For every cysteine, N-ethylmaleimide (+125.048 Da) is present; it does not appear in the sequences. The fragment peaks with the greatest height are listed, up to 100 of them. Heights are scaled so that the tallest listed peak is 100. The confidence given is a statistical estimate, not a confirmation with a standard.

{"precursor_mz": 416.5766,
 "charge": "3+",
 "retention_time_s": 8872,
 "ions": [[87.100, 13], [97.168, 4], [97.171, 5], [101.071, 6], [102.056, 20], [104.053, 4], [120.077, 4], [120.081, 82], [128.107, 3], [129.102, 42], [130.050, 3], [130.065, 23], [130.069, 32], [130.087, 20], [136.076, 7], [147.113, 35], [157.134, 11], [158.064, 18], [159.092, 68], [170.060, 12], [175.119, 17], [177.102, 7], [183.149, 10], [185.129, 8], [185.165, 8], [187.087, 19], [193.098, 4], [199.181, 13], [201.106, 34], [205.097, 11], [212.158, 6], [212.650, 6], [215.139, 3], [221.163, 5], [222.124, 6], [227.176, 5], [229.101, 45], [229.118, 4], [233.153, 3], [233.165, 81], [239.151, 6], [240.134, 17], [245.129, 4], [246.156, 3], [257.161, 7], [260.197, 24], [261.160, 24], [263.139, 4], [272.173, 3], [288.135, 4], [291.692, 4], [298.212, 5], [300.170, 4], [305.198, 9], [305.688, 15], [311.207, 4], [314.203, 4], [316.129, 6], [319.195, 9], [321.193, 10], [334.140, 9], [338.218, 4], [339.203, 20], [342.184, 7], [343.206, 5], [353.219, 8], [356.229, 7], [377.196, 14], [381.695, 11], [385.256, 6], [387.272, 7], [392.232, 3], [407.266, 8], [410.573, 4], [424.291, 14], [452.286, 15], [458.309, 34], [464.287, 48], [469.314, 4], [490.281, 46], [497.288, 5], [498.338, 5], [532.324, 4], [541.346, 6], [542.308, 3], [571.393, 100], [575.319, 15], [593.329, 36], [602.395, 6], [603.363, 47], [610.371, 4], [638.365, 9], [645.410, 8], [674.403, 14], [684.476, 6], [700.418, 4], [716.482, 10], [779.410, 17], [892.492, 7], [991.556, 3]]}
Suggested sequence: QKVIWEGFLK (almost certain)
Modifications: none
Chemical formula: C61H94N14O14
Precursor error: +0.5 ppm
Backbone bonds with an ion: 8 of 9
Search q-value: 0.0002
From protein: Symplekin (Sym, Q8MSU4)
Location: 1030-1039
Species: Drosophila melanogaster
Residues the ladder does not order: Q1-K2
Ions assigned: F immonium = 120.081 | W immonium = 159.092 | y4 = 464.287 | y1-H2O = 129.102 | y5 = 593.329 | y1 = 147.113 | y2 = 260.197 | b3-NH3 = 339.203 | E immonium = 102.056 | y1-NH3 = 130.087 | b2-NH3 = 240.134 | y6 = 779.410 | b4-NH3 = 452.286 | y5-H2O = 575.319 | y6-NH3(2+) = 381.695 | b5-H2O(2+) = 319.195 | b5-NH3 = 638.365 | EGF internal = 334.140 | y3 = 407.266 | b3 = 356.229 | y7 = 892.492 | b2 = 257.161 | a1 = 101.071 | EGF-H2O internal = 316.129 | b2-H2O = 239.151 | prec-H2O(3+) = 410.573 | b3-H2O = 338.218 | b4 = 469.314 | b2-H2O(2+) = 120.077 | y8 = 991.556 | b9-H2O(2+) = 542.308
Likely interfering peptide: FIIAIVR [z=2] - y1 = 175.119 | b2 = 261.160 | y3 = 387.272 | y4 = 458.309 | y5 = 571.393 | y6 = 684.476

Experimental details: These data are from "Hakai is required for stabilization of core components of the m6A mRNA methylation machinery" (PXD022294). The sample was taken from Drosophila melanogaster. Sample conditions: strain: S2R+; material: cells; genotype: control knockdown (lacZ dsRNA). The proteins were cleaved with trypsin. Instrument and fragmentation method: Q Exactive Plus, HCD.